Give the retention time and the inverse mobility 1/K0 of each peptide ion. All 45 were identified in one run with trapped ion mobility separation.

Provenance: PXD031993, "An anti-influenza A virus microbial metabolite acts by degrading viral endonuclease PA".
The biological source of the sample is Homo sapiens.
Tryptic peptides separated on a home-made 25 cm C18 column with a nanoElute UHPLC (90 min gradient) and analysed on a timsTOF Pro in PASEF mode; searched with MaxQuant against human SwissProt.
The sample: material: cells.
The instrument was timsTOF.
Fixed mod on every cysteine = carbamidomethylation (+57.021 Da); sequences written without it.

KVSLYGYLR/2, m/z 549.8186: 35.7 min, 1/K0 0.917
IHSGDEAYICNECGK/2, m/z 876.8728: 14.0 min, 1/K0 1.068
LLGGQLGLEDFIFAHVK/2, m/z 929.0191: 81.7 min, 1/K0 1.269
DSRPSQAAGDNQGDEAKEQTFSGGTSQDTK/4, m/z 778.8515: 10.3 min, 1/K0 1.024
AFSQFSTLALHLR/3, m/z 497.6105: 60.1 min, 1/K0 0.824
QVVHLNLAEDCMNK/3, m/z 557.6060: 34.1 min, 1/K0 0.837
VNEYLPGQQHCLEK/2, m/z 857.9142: 22.1 min, 1/K0 1.086
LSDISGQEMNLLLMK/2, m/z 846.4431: 70.0 min, 1/K0 1.090
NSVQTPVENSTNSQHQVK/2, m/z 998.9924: 9.4 min, 1/K0 1.174
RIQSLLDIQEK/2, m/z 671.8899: 37.9 min, 1/K0 0.994
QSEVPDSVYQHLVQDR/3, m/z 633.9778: 44.1 min, 1/K0 0.857
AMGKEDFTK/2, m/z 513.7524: 9.0 min, 1/K0 0.870
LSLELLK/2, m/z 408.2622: 53.8 min, 1/K0 0.780
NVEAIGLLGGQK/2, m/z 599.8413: 59.7 min, 1/K0 0.921
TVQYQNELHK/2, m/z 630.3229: 11.7 min, 1/K0 0.936
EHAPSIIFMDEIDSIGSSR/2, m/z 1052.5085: 71.6 min, 1/K0 1.192
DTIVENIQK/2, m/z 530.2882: 24.5 min, 1/K0 0.858
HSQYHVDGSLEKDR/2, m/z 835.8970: 8.0 min, 1/K0 1.091
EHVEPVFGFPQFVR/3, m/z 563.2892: 66.7 min, 1/K0 0.860
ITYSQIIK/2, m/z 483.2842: 35.3 min, 1/K0 0.836
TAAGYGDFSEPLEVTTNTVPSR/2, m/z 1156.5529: 56.5 min, 1/K0 1.248
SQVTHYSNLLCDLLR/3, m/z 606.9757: 68.9 min, 1/K0 0.820
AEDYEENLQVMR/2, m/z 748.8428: 37.0 min, 1/K0 1.013
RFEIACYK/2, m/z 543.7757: 23.9 min, 1/K0 0.887
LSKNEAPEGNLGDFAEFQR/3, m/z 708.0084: 45.7 min, 1/K0 0.887
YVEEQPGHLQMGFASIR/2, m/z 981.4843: 46.9 min, 1/K0 1.177
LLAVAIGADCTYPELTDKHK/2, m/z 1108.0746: 48.8 min, 1/K0 1.338
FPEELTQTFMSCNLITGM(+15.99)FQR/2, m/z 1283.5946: 81.8 min, 1/K0 1.330
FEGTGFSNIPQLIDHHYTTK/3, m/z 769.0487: 54.5 min, 1/K0 0.941
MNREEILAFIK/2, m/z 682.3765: 54.9 min, 1/K0 1.039
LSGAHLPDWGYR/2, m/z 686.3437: 40.8 min, 1/K0 0.984
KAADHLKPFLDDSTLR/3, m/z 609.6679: 32.3 min, 1/K0 0.852
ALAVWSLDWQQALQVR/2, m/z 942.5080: 84.3 min, 1/K0 1.144
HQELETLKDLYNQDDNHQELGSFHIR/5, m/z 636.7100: 50.1 min, 1/K0 0.928
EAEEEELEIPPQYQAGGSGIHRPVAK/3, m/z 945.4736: 37.6 min, 1/K0 1.016
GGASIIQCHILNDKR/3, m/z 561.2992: 27.1 min, 1/K0 0.845
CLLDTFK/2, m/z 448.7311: 43.7 min, 1/K0 0.805
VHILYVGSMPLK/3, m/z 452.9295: 50.5 min, 1/K0 0.805
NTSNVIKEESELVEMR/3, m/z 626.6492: 44.5 min, 1/K0 0.904
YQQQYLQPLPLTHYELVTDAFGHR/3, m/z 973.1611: 71.3 min, 1/K0 1.053
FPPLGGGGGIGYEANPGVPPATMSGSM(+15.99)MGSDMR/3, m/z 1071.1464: 66.9 min, 1/K0 1.064
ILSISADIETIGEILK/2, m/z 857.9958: 89.1 min, 1/K0 1.116
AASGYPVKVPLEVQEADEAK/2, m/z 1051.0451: 43.7 min, 1/K0 1.254
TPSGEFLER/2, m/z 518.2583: 24.9 min, 1/K0 0.851
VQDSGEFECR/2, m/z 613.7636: 12.3 min, 1/K0 0.902